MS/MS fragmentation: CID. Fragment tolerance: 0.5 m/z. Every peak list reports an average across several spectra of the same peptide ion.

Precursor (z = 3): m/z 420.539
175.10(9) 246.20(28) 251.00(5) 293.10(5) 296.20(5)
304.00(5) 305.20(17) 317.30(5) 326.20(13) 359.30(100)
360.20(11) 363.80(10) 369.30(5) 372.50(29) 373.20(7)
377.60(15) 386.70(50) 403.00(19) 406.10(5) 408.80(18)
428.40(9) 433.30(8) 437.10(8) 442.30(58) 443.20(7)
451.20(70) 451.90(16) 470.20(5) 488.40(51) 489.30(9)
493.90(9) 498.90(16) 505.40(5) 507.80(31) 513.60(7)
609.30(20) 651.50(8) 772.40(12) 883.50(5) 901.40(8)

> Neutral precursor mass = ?
A neutral mass of 1258.595 Da follows from (m/z − 1.00728) × 3.

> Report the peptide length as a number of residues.
Residues: 10.

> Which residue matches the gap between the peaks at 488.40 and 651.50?
Here the gap is 163.10, a match for tyrosine (Y) with its residue mass of 163.06.

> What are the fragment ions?
359.30 [y3]; 451.20 [b7++]; 442.30 [b7-H2O++]; 488.40 [y4]; 386.70 [b6++]; 507.80 [b8++]; 246.20 [y2]; 609.30 [b5]; 305.20 [b5++]; 498.90 [b8-H2O++]; 326.20 [y5++]; 772.40 [b6]; 360.20 [y3 13C]; 489.30 [y4 13C]; 175.10 [y1]; 651.50 [y5]; 901.40 [b7]; 505.40 [y8++]; 296.20 [b5-H2O++]; 317.30 [y5-H2O++]

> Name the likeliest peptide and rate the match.
IHNEDYELAR
P(correct): 0.99

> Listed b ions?
b5, b6, b7 and b8.